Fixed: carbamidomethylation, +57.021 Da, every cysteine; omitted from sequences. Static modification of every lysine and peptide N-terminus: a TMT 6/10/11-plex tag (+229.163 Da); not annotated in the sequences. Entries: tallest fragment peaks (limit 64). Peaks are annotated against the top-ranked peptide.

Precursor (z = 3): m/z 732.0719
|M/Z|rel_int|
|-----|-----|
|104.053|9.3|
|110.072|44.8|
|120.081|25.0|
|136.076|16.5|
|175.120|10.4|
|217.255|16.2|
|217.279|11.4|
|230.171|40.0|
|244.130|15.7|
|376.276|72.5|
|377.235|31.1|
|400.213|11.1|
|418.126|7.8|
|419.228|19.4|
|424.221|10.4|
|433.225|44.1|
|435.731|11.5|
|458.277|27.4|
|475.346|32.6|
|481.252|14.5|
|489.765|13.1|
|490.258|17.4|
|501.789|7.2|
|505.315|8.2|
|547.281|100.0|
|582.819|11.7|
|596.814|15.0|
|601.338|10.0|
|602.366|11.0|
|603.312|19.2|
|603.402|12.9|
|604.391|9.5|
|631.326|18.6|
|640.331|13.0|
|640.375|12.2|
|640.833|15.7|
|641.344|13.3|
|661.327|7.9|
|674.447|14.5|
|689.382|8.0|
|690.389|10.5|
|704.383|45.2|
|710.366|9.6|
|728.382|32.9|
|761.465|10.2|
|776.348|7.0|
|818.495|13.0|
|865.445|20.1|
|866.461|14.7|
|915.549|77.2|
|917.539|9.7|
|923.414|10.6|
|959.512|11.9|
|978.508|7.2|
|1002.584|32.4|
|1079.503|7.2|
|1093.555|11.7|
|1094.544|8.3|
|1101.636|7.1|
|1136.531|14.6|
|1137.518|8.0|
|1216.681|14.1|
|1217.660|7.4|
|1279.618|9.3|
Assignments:
* 376.276 = y1
* 475.346 = y2
* 603.402 = y3
* 674.447 = y4
* 761.465 = y5
* 818.495 = y6
* 915.549 = y7
* 458.277 = y7²⁺
* 1002.584 = y8
* 501.789 = y8²⁺
* 1101.636 = y9
* 1216.681 = y10
* 641.344 = b3
* 728.382 = b4
* 865.445 = b5
* 433.225 = b5²⁺
* 489.765 = b6²⁺
* 1093.555 = b7
* 547.281 = b7²⁺
* 596.814 = b8²⁺
* 640.331 = b9²⁺
* 710.366 = b4-H2O
* 424.221 = b5-H2O²⁺
* 631.326 = b9-H2O²⁺
* 110.072 = imm. H
* 120.081 = imm. F
* 136.076 = imm. Y
* 230.171 = whole tag
* 640.833 = b9²⁺ M+1
Peptide: TYFSHIDVSPGSAQVK 0.99
Calculated mass: 2193.1836 Da
Error: +4.7 ppm
Matched intensity: 63%
Cleavages seen: 13 of 15
Observed mass: 2193.194 Da

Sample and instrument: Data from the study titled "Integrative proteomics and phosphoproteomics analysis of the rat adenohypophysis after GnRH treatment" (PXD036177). The sample analysed here came from Rattus norvegicus. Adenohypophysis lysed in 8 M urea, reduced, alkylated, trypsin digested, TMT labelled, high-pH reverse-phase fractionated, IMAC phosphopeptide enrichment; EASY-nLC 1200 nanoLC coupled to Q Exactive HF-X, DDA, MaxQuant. Sample details: material: adenohypophysis; multiplexed conditions: negative control and GnRH (gonadorelin) treated. The digestion used trypsin. Ions fragmented via HCD.